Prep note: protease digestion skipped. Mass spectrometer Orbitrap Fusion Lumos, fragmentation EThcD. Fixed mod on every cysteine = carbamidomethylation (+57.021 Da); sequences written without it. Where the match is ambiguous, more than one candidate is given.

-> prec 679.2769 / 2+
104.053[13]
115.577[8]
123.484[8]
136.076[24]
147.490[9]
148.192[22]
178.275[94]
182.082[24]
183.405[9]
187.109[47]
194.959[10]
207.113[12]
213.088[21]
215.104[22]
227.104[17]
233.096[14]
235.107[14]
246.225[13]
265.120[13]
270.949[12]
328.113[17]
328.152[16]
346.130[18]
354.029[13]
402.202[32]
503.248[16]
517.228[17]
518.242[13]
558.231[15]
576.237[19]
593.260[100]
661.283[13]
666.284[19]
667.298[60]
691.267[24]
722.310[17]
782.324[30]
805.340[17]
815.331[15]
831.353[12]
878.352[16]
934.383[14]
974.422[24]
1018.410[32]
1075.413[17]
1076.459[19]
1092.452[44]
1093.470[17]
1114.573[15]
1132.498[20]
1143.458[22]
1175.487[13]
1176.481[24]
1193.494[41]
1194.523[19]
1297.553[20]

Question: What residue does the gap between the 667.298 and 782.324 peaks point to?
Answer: Delta = 115.026; match: aspartate (D) (residue mass 115.027).

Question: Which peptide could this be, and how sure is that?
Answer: DVMTEDPETGTY, 0.99

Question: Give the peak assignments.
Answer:
Imm-M 104.05
Imm-Y 136.08
y1 182.08
a2 187.11
internal DP 213.09
b2 215.10
internal PE 227.10
internal MT 233.10
y2-H2O 265.12
internal PET 328.15
b5-H2O 558.23
b5 576.24
c5 593.26
y6 667.30
b6 691.27
y7 782.32
c7 805.34
c8 934.38
b9 1018.41
b10 1075.41
c10 1092.45
y10 1143.46
b11 1176.48
c11 1193.49

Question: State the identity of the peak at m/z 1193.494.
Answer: At m/z 1193.494 the ion is c11, which denotes the first 11 residues (DVMTEDPETGT), charge 1+.